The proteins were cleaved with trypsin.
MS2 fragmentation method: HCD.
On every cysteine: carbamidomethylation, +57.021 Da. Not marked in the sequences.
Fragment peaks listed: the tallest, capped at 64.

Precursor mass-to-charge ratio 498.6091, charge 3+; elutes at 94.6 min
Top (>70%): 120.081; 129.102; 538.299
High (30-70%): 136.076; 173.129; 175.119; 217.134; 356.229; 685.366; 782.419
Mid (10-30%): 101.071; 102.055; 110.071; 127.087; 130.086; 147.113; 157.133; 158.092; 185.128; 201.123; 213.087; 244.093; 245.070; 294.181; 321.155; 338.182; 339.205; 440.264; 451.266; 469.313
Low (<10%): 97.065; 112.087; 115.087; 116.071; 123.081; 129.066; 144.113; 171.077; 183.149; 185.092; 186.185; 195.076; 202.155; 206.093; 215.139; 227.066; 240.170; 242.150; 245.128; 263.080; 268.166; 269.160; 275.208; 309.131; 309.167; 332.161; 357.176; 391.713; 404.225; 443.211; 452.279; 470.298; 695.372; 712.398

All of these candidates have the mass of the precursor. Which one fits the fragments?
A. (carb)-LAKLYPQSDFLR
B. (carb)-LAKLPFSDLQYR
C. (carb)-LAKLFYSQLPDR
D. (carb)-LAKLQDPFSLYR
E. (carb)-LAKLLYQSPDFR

Answer D: (carb)-LAKLQDPFSLYR. Totals of matched b and y ions: 3 for A, 4 for B, 3 for C, 10 for D and 3 for E.

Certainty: 98%
Ions assigned: imm Q 101.071, imm R-NH3 112.087, imm F 120.081, a1 129.102, imm Y 136.076, y1-NH3 158.092, internal SL-CO 173.129, y1 175.119, internal DP-CO 185.092, internal SL 201.123, internal DP 213.087, internal PF-CO 217.134, internal LQ 242.150, internal QD 244.093, internal PF 245.128, y2-NH3 321.155, internal PFS 332.161, y2 338.182, b3-NH3 339.205, b3 356.229, internal LQD 357.176, y6^2 391.713, y3 451.266, b4 469.313, y4 538.299, y5 685.366, b6-NH3 695.372, b6 712.398, y6 782.419